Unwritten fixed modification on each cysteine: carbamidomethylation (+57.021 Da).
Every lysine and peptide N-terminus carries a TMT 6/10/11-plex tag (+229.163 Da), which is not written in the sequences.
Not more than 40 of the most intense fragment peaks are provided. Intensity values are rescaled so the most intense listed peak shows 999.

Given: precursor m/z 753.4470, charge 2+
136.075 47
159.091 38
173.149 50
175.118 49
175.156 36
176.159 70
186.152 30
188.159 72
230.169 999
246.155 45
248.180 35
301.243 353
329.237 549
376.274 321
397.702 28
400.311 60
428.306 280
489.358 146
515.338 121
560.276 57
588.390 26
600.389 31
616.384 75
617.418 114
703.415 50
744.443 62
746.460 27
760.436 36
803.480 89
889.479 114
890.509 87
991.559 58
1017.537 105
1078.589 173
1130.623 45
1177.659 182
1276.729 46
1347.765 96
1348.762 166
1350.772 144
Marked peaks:
* 230.169 = tag ion
* 301.243 = a1
* 329.237 = b1
* 376.274 = y1
* 400.311 = a2
* 428.306 = b2
* 489.358 = y2
* 515.338 = b3
* 588.390 = a4
* 600.389 = y3-NH3
* 616.384 = b4
* 617.418 = y3
* 703.415 = b5
* 744.443 = precursor-H2O^2+
* 746.460 = y4
* 760.436 = b6
* 803.480 = y5
* 889.479 = b7
* 890.509 = y6
* 991.559 = y7
* 1017.537 = b8
* 1078.589 = y8
* 1130.623 = b9
* 1177.659 = y9
ID: VVSTSGEQLK
Confidence in the match: very strong, 99%
Alternative assignments: -
Elemental formula: C60[13C]8H118N14[15N]2O21; Theoretical neutral mass: 1504.8867 Da; Explained intensity: 80%; Backbone bonds with an ion: 9 of 9; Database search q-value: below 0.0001; Source protein: DNA-binding protein Ikaros (Ikzf1, Q03267); Protein positions: 446-455; Stretches of unproven order: none

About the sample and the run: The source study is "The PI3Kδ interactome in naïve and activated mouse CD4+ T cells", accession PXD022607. This one is from Mus musculus. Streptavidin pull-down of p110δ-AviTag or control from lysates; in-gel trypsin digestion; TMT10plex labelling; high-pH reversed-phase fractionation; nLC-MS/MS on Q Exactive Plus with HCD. Sample conditions: material: CD4+ T cell blasts; extract: streptavidin affinity purification; mixed: p110δ-AviTag vs control pull-down, unstimulated vs TCR-stimulated. The sample was digested using trypsin. Measured on Q Exactive Plus (HCD).